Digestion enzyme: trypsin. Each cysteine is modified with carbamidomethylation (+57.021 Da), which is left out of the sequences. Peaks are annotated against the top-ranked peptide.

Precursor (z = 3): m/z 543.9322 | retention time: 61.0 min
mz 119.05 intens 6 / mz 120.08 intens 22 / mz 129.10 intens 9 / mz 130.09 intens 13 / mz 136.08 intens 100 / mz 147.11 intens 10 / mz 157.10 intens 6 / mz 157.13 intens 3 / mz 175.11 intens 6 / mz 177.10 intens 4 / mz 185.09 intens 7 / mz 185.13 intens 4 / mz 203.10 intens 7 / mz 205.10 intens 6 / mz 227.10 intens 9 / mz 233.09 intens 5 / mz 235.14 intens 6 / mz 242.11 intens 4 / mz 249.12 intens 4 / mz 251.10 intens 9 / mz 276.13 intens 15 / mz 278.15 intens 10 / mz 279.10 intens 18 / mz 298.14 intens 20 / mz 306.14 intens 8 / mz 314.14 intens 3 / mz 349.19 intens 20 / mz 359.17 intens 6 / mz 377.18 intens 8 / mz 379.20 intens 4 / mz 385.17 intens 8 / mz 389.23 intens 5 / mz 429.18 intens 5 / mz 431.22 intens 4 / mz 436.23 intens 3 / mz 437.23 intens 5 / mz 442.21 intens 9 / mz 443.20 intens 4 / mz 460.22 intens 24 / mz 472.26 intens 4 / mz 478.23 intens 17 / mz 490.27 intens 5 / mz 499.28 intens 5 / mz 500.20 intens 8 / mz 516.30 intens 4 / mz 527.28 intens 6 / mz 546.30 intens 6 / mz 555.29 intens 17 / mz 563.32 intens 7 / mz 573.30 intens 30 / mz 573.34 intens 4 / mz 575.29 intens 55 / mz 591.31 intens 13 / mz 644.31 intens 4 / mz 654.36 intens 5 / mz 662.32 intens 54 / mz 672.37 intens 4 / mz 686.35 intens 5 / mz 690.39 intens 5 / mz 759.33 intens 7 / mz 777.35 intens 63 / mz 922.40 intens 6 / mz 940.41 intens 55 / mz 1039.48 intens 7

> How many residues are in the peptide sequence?
15 residues in total.

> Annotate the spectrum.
[(147.11, "y1"), (278.15, "y2"), (349.19, "y3"), (575.29, "y5"), (662.32, "y6"), (777.35, "y7"), (940.41, "y8"), (1039.48, "y9"), (203.10, "b2"), (478.23, "b5"), (591.31, "b6"), (690.39, "b7"), (129.10, "y1-H2O"), (130.09, "y1-NH3"), (644.31, "y6-H2O"), (759.33, "y7-H2O"), (922.40, "y8-H2O"), (185.09, "b2-H2O"), (242.11, "b3-H2O"), (460.22, "b5-H2O"), (573.30, "b6-H2O"), (672.37, "b7-H2O"), (175.11, "a2"), (563.32, "a6"), (157.13, "internal-AL-CO"), (177.10, "internal-GF-CO"), (185.13, "internal-AL"), (205.10, "internal-GF"), (227.10, "internal-PE"), (251.10, "internal-YD-CO"), (276.13, "internal-GFA"), (279.10, "internal-YD"), (298.14, "internal-PEA"), (306.14, "internal-TGF"), (314.14, "internal-SPE"), (377.18, "internal-TGFA"), (385.17, "internal-SPEA"), (429.18, "internal-PEAM"), (120.08, "imm(F)"), (136.08, "imm(Y)")]

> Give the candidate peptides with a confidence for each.
TTGFALVYDSPEAMK
Chance of being right: 99%

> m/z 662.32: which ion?
The identity of the m/z 662.32 peak is y6: the last 6 residues (SPEAMK), charge 1+.

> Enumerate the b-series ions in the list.
b2, b5, b6 and b7.

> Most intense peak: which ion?
m/z 136.08, ion imm(Y), the immonium ion of tyrosine.

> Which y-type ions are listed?
y1, y2, y3, y5, y6, y7, y8 and y9.